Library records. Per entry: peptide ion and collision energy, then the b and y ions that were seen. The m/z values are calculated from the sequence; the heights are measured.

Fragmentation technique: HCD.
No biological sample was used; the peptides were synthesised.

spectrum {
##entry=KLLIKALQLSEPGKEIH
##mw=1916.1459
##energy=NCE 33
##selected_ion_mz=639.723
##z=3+
m/z (Th)  I(rel)  Ion
156.077  1000  y1
242.186  115  b2
269.161  156  y2
340.690  281  y6^2
355.270  104  b3
390.789  10  b7^2
398.203  73  y3
454.818  21  b8^2
468.354  167  b4
526.298  94  y4
554.876  10  b10^2
583.320  62  y5
596.449  21  b5
680.373  458  y6
725.407  52  y13^2
780.571  42  b7
781.949  31  y14^2
809.415  31  y7
825.003  21  b15^2
838.491  31  y15^2
896.447  104  y8
908.629  31  b8
1009.531  42  y9
1021.713  10  b9
1237.788  21  b11
1250.674  10  y11
}

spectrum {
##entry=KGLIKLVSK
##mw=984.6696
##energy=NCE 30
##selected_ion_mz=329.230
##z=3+
m/z (Th)  I(rel)  Ion
147.113  308  y1
186.124  46  b2
223.652  31  y4^2
234.145  1000  y2
287.700  15  y5^2
299.208  185  b3
333.213  477  y3
344.242  62  y6^2
400.784  31  y7^2
412.292  215  b4
420.289  31  b8^2
429.295  169  y8^2
446.297  385  y4
540.387  62  b5
574.392  200  y5
687.476  108  y6
}

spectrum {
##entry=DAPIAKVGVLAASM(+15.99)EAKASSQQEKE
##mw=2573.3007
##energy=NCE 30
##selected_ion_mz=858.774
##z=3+
m/z (Th)  I(rel)  Ion
148.060  200  y1
187.071  200  b2
276.155  1000  y2
284.124  900  b3
397.208  600  b4
405.198  200  y3
468.245  700  b5
596.340  100  b6
691.317  100  y12^2
695.409  600  b7
734.833  200  y13^2
748.347  200  y6
752.430  200  b8
770.351  100  y14^2
805.870  100  y15^2
835.379  400  y7
851.499  200  b9
862.412  400  y16^2
906.416  700  y8
911.946  200  y17^2
940.457  1000  y18^2
989.991  1000  y19^2
1034.511  400  y9
1054.039  700  y20^2
1089.557  600  y21^2
1105.548  200  y10
1146.099  200  y22^2
1150.084  300  b23^2
1234.591  200  y11
}

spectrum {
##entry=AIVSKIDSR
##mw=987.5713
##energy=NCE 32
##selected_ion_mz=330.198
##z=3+
m/z (Th)  I(rel)  Ion
175.119  90  y1
185.128  60  b2
262.151  1000  y2
309.682  90  y5^2
353.198  110  y6^2
377.178  220  y3
402.732  30  y7^2
490.262  530  y4
618.357  150  y5
705.389  380  y6
804.457  30  y7
}

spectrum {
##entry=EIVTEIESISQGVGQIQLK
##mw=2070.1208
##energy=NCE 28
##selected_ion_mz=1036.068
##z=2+
m/z (Th)  I(rel)  Ion
147.113  60  y1
243.134  160  b2
260.197  160  y2
342.202  90  b3
388.255  230  y3
443.250  100  b4
501.340  210  y4
572.293  330  b5
629.398  70  y5
685.377  220  b6
686.420  570  y6
785.488  100  y7
814.419  170  b7
842.509  500  y8
901.451  120  b8
970.568  160  y9
1014.535  70  b9
1057.600  1000  y10
1101.567  40  b10
1170.684  160  y11
1229.626  10  b11
1257.716  360  y12
1286.647  70  b12
1385.716  30  b13
1386.759  370  y13
1499.843  150  y14
1628.885  50  y15
1729.933  30  y16
}

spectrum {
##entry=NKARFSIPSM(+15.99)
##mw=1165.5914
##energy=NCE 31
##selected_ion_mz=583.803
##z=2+
m/z (Th)  I(rel)  Ion
166.053  240  y1
243.145  10  b2
253.085  190  y2
350.138  1000  y3
409.238  30  b7^2
457.764  90  b8^2
463.222  20  y4
470.283  30  b4
501.280  40  b9^2
526.781  20  y9^2
617.352  20  b5
704.384  60  b6
817.468  920  b7
853.424  20  y7
924.461  110  y8
1001.553  60  b9
}

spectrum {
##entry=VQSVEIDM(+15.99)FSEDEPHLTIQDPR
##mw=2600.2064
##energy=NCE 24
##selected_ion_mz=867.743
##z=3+
m/z (Th)  I(rel)  Ion
228.134  370  b2
272.172  1000  y2
315.166  130  b3
414.235  30  b4
515.257  30  y4
538.796  20  y9^2
628.341  30  y5
729.389  40  y6
842.402  30  y14^2
915.920  30  y15^2
973.433  340  y16^2
1029.975  200  y17^2
1076.585  40  y9
1094.497  390  y18^2
1144.031  80  y19^2
1165.528  160  b20^2
1187.547  700  y20^2
}